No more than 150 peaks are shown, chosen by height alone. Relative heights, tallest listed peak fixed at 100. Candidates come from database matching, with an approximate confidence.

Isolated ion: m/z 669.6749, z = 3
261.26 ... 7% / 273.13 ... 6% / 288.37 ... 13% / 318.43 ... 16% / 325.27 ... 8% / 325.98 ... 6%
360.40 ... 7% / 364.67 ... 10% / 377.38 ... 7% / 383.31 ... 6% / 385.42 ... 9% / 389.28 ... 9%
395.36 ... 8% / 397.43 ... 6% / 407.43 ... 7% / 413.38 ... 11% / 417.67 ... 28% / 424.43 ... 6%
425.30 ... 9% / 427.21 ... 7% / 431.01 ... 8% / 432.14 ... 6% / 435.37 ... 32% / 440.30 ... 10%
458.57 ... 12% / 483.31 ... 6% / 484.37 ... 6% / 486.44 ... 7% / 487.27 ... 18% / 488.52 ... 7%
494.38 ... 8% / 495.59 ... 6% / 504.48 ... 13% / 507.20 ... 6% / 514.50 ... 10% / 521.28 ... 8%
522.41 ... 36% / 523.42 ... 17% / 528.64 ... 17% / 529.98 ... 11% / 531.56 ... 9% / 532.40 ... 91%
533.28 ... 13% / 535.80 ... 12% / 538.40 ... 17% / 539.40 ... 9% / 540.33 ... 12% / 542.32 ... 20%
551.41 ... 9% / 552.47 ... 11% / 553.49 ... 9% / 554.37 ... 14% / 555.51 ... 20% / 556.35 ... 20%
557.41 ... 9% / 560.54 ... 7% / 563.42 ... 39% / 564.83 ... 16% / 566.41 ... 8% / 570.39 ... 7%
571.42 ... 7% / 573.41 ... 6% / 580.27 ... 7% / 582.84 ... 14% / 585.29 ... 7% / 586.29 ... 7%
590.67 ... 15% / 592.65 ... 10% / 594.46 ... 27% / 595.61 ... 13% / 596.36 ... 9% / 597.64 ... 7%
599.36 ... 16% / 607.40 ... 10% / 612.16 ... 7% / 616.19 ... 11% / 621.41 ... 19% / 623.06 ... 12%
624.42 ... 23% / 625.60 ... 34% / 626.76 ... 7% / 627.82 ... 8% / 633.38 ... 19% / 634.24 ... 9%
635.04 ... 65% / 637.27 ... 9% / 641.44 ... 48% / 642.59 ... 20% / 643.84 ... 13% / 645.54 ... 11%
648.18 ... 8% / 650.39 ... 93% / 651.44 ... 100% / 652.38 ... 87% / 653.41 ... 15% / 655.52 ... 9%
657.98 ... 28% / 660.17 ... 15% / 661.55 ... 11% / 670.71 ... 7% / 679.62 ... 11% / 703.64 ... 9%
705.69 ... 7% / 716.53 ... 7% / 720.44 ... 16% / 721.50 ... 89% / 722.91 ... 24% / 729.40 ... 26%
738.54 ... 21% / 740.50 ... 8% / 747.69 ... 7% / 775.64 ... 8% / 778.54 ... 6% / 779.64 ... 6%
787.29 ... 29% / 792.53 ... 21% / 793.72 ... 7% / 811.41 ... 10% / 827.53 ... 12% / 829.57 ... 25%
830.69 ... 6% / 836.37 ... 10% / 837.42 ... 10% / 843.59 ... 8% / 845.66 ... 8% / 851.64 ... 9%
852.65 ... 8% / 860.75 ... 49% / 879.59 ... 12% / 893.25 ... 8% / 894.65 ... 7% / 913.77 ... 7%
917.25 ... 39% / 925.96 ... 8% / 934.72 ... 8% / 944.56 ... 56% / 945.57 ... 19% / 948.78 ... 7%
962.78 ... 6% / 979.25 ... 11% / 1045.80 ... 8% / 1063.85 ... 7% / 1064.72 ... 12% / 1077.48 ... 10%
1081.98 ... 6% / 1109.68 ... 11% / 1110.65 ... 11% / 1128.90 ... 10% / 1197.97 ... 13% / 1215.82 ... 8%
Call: FGIVDPSLDPSSAASQFLR
Posterior probability: 0.99
Also possible: none
PTMs: none; From protein: Lipoprotein (MXAN_7039, Q1CWS1); Measured neutral mass: 2006.003 Da
Ions assigned: y5 650.39, b5 or y10++ 532.40, y6 721.50, b13-H2O++ 635.04, b9 944.56, b17++ 860.75, b18++ 917.25, y4 563.42, y3 435.37, b8 829.57, b15++ 722.91, y7 792.53, y14++ 738.54, y5-NH3 633.38, b9 isotope 945.57, b11++ 564.83, y2 288.37, y8 879.59, b14++ 679.62, b11-H2O 1110.65, y5-NH3 isotope 634.24, y16++ 845.66, b7 716.53, y7 isotope 793.72, b8 isotope 830.69

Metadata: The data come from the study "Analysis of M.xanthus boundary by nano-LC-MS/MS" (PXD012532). Sampled organism(s): Myxococcus xanthus DK 1622. Colony cells at interaction zone scraped from CTT agar, sonicated in PBS, reduced/alkylated, filter desalted, trypsin in-solution digest, ZipTip C18; nano-LC C18 (Reprosil) 120 min gradient, LTQ Orbitrap Velos Pro, DDA top10 CID. The sample: strain: DK1622; material: colony cells from interaction zone; medium: CTT agar (1.5%); pairing: wild type with wild type (non-boundary); genotype: wild type. Proteins were digested with trypsin. Mass spectrometer LTQ Orbitrap Velos, fragmentation CID. The fragment scans are low resolution (about ±0.5 m/z).